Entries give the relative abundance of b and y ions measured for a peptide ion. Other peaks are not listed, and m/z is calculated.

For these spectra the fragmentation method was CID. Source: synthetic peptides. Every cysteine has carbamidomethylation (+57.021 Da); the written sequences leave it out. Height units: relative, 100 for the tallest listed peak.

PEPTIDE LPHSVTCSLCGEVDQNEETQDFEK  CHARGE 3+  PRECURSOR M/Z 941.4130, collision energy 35
276.155	2	y2
348.203	4	b3
384.182	2	y6^2
423.224	16	y3
441.711	2	b8^2
498.253	7	b9^2
513.225	7	y8^2
534.303	13	b5
538.251	51	y4
570.246	4	y9^2
578.268	7	b10^2
606.779	11	b11^2
634.276	7	y10^2
635.351	9	b6
666.309	33	y5
671.300	56	b12^2
691.789	11	y11^2
720.834	56	b13^2
741.323	31	y12^2
767.357	89	y6
778.348	64	b14^2
795.382	53	b7
805.844	16	y13^2
834.355	33	y14^2
842.377	51	b15^2
882.414	24	b8
896.400	80	y7
899.398	62	b16^2
914.371	49	y15^2
963.920	38	b17^2
970.913	7	y16^2
995.498	47	b9
1014.429	11	y17^2
1025.442	62	y8
1028.441	51	b18^2
1078.965	24	b19^2
1094.444	13	y18^2
1139.485	82	y9
1142.994	53	b20^2
1144.968	20	y19^2
1155.529	29	b10
1194.502	2	y20^2
1200.508	53	b21^2
1212.550	13	b11
1238.018	4	y21^2
1267.544	29	y10
1274.042	44	b22^2
1306.547	7	y22^2
1338.563	51	b23^2
1341.593	44	b12
1355.074	4	y23^2
1382.571	100	y11
1440.661	24	b13
1481.639	24	y12
1555.688	11	b14
1610.682	2	y13
1667.703	11	y14
1683.746	2	b15

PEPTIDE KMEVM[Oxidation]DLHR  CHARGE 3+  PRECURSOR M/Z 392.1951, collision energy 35
156.593	7	y2^2
175.119	17	y1
213.135	69	y3^2
270.648	3	y4^2
312.178	59	y2
318.148	7	b5^2
344.166	14	y5^2
375.662	7	b6^2
425.262	14	y3
458.221	66	y7^2
488.254	17	b4
500.733	10	b8^2
523.742	100	y8^2
540.289	31	y4
687.324	7	y5
750.316	21	b6
786.393	3	y6

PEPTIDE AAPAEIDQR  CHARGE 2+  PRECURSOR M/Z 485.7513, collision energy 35
303.178	6	y2
414.714	100	y7^2
418.204	2	y3
440.214	2	b5
531.289	3	y4
553.298	2	b6
660.331	3	y5
668.325	2	b7
828.421	4	y7

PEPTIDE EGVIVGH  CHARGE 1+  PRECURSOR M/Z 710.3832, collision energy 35
213.098	58	y2
286.140	14	b3
312.167	100	y3
399.224	29	b4
425.251	63	y4
498.292	38	b5
524.319	15	y5
555.314	54	b6
581.341	39	y6

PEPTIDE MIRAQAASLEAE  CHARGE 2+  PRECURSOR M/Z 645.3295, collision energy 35
219.098	12	y2
245.132	2	b2
348.140	9	y3
401.233	18	b3
415.221	2	b8^2
461.224	13	y4
471.763	10	b9^2
472.270	11	b4
523.267	4	y10^2
536.284	77	b10^2
548.256	20	y5
571.803	100	b11^2
600.329	25	b5
619.293	12	y6
671.366	16	b6
690.330	10	y7
742.403	48	b7
818.389	2	y8
829.435	25	b8
889.426	8	y9
942.519	39	b9
1045.527	8	y10
1071.562	58	b10
1142.599	20	b11

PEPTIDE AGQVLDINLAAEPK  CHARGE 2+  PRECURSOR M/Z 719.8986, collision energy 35
244.166	22	y2
257.124	11	b3
356.193	20	b4
371.708	1	y7^2
373.208	20	y3
444.245	26	y4
469.277	24	b5
485.764	2	y9^2
515.282	23	y5
542.306	2	y10^2
584.304	17	b6
591.840	3	y11^2
628.366	30	y6
655.869	14	y12^2
684.380	7	y13^2
697.388	36	b7
742.409	44	y7
811.431	8	b8
855.493	34	y8
924.515	16	b9
970.520	100	y9
995.552	26	b10
1066.589	37	b11
1083.604	83	y10
1182.673	24	y11
1195.632	43	b12
1292.684	2	b13
1310.731	2	y12

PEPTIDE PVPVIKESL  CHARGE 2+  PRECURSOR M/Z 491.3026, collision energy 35
197.128	39	b2
393.250	100	b4
425.755	2	b8^2
442.776	2	y8^2
476.271	1	y4
506.334	1	b5
589.356	5	y5
688.424	2	y6
785.477	61	y7
850.503	1	b8

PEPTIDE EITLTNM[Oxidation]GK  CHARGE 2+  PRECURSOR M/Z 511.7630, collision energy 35
204.134	3	y2
243.134	10	b2
340.176	3	y6^2
344.182	4	b3
351.170	6	y3
390.700	47	y7^2
457.266	3	b4
465.213	40	y4
558.313	3	b5
566.260	100	y5
679.344	25	y6
780.392	43	y7

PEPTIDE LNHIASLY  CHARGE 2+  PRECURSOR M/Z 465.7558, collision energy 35
182.081	64	y1
239.642	1	b4^2
295.165	25	y2
352.192	3	y6^2
365.193	6	b3
375.219	12	b7^2
382.197	8	y3
453.234	5	y4
478.277	6	b4
549.314	21	b5
566.318	3	y5
636.346	21	b6
703.377	1	y6
749.430	100	b7

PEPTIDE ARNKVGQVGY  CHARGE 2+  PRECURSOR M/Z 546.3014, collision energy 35
182.081	22	y1
228.146	17	b2
239.103	27	y2
285.180	36	b5^2
313.690	14	b6^2
338.171	36	y3
342.188	27	b3
375.711	8	y7^2
377.720	34	b7^2
427.254	100	b8^2
455.764	32	b9^2
466.230	5	y4
470.283	64	b4
510.783	7	y9^2
523.251	36	y5
569.352	88	b5
622.320	12	y6
626.373	53	b6
750.414	8	y7
754.432	93	b7
853.500	14	b8
864.457	19	y8
910.522	5	b9